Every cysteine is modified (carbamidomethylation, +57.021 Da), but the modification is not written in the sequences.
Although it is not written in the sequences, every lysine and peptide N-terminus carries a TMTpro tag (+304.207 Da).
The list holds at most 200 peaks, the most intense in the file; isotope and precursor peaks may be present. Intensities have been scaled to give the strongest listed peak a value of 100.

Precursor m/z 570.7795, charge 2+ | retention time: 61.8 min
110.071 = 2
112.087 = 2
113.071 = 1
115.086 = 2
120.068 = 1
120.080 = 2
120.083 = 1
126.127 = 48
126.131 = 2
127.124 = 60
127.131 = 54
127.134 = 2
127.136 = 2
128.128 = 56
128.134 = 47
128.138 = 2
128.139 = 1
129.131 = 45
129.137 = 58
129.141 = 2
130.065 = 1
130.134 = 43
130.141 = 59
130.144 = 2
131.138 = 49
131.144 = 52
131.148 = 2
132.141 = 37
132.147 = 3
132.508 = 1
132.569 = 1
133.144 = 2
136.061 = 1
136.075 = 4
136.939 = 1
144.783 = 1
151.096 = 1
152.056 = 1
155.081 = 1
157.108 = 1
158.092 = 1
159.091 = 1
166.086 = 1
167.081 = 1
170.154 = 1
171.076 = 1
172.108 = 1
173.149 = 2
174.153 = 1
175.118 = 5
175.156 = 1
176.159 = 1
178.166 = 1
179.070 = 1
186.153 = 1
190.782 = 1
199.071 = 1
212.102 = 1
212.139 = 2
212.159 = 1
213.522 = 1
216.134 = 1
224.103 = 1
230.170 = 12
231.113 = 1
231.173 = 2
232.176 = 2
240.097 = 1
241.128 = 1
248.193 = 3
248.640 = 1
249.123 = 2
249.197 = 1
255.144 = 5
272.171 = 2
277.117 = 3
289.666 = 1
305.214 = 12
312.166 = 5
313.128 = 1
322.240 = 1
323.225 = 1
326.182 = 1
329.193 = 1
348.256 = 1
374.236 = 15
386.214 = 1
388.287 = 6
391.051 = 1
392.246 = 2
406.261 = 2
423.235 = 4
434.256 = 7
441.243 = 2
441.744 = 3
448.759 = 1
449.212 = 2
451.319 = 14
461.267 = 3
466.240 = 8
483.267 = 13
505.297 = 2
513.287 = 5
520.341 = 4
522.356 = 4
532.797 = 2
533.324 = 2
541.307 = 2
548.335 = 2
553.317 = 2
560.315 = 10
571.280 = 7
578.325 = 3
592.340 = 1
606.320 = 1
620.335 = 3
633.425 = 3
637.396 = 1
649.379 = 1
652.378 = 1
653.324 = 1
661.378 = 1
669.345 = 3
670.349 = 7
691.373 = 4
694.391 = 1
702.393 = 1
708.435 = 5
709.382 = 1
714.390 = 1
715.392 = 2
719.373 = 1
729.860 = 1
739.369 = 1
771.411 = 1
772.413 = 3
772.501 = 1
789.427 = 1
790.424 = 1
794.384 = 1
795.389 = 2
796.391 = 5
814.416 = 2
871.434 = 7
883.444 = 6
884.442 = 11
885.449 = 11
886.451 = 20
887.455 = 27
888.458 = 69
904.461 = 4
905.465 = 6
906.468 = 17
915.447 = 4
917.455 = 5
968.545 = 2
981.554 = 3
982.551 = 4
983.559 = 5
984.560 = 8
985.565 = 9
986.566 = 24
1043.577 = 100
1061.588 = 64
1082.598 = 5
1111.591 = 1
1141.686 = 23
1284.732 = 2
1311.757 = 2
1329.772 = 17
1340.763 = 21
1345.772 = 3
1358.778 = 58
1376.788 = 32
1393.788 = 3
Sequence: S(ph)WPGGPR 0.90
Mods: phosphorylation on S1; Chemical formula: C42[13C]7H75N12[15N]2O15P; Calculated monoisotopic mass: 1139.5449 Da; Matched intensity: 47%; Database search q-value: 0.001; Protein: Prostate tumor-overexpressed gene 1 protein homolog (Ptov1, Q91VU8); Protein positions: 36-42
Assigned peaks:
112.09  Imm-R-NH3
126.13  reporter
126.13  reporter
127.12  reporter
127.13  reporter
127.13  reporter
127.14  reporter
128.13  reporter
128.13  reporter
128.14  reporter
128.14  reporter
129.13  reporter
129.14  reporter
129.14  reporter
130.13  reporter
130.14  reporter
130.14  reporter
131.14  reporter
131.14  reporter
131.15  reporter
132.14  reporter
132.15  reporter
133.14  reporter
157.11  y1-H2O
158.09  y1-NH3
159.09  Imm-W
175.12  y1
255.14  y2-NH3
272.17  y2
305.21  intact tag
312.17  y3-NH3
329.19  y3
386.21  y4
466.24  y5-NH3
483.27  y5
560.32  b2-H3PO4
669.35  y6
714.39  b4-H3PO4
771.41  b5-H3PO4

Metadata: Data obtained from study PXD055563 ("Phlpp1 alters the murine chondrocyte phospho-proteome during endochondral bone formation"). The sample was obtained from Mus musculus. Sample details: material: chondrocytes; extract: phosphopeptide enriched (Fe-NTA); fraction: 08. Peptides were produced with trypsin as the protease. The peptides were measured on Orbitrap Fusion Lumos.